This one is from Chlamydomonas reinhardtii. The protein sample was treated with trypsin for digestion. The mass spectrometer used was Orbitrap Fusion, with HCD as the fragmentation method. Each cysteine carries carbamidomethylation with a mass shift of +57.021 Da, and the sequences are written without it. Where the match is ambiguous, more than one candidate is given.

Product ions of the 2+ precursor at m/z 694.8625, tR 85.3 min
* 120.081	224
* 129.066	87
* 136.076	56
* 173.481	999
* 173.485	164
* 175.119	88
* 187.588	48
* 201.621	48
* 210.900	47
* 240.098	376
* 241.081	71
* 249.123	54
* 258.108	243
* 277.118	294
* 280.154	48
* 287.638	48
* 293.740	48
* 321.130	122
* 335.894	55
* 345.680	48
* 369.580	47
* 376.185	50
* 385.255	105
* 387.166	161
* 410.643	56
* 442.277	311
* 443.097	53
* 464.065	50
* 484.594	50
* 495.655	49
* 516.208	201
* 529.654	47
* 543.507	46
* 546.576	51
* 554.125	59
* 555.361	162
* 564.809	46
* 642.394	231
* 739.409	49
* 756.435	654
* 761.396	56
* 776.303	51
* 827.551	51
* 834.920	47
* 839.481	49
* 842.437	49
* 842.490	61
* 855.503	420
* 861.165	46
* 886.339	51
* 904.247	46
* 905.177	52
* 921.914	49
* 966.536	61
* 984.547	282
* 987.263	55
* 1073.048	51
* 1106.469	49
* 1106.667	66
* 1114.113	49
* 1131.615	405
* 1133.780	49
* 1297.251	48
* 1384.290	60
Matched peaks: y1 (175.119), y3 (385.255), y4 (442.277), y5 (555.361), y6 (642.394), y7 (756.435), y8 (855.503), y9 (984.547), y10 (1131.615), b2 (258.108), y7-NH3 (739.409), y9-H2O (966.536), b2-H2O (240.098), b2-NH3 (241.081), b3-H2O (387.166), b4-H2O (516.208), int(FE-CO) (249.123), int(FE) (277.118), int(FEV) (376.185), immonium F (120.081)
Call: EQFEVNSLGPLR, 0.99
Molecular formula: C61H97N17O20 | Error: +0.6 ppm | Explained intensity: 57% | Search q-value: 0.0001 | Order not fixed by the main ion series: E1-Q2, P10-L11